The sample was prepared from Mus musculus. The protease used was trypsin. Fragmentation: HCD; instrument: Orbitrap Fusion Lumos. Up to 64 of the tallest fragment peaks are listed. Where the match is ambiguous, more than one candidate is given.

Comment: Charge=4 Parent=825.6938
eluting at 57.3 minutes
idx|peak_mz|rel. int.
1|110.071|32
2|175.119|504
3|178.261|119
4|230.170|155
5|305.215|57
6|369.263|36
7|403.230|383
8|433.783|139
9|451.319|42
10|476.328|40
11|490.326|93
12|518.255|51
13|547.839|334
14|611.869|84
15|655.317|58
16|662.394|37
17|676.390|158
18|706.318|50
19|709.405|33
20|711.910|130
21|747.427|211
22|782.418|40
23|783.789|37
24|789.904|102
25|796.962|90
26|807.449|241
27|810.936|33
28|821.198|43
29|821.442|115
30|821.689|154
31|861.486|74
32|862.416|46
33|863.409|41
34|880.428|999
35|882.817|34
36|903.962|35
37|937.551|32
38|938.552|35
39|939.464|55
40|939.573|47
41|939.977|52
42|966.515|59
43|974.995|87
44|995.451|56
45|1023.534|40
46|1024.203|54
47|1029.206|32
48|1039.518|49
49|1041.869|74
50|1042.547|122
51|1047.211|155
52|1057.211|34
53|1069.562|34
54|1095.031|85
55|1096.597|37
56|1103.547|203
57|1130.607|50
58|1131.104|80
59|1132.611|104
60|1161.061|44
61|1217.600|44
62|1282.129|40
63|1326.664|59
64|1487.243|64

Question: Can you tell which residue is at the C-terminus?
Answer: R (arginine).

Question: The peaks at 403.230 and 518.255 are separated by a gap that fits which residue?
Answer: A gap of 115.025 fits aspartate (D), residue mass 115.027.

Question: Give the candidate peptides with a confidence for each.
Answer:
1) [+304.2071]-K[+304.2071]EIDQEAAVEVSQLRDPQHDLDR [99%]

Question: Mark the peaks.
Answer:
- H immonium, 110.071
- y1, 175.119
- cleaved tag, 305.215
- b1^2, 369.263
- y3, 403.230
- b2^2, 433.783
- b3^2, 490.326
- y4, 518.255
- b4^2, 547.839
- b5^2, 611.869
- y5, 655.317
- b6^2, 676.390
- internal PQHDLD, 706.318
- b7^2, 711.910
- b8^2, 747.427
- y13^2, 789.904
- b9^2, 796.962
- b16^3, 807.449
- prec-18^4, 821.198
- prec-17^4, 821.442
- prec-17^4 isotope, 821.689
- b10^2, 861.486
- y7-18, 862.416
- y7-17, 863.409
- y7, 880.428
- y15^2, 903.962
- b20^3, 966.515
- y17^2, 974.995
- y8, 995.451
- y18^2, 1039.518
- b22^3, 1042.547
- y19-17^2, 1095.031
- y19^2, 1103.547
- y20^2, 1161.061
- y21^2, 1217.600
- y22^2, 1282.129

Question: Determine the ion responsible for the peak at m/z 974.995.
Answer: m/z 974.995: y17^2, the last 17 residues (AAVEVSQLRDPQHDLDR), charge 2+.

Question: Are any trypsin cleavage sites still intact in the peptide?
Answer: It contains 2, located after K1 and R15.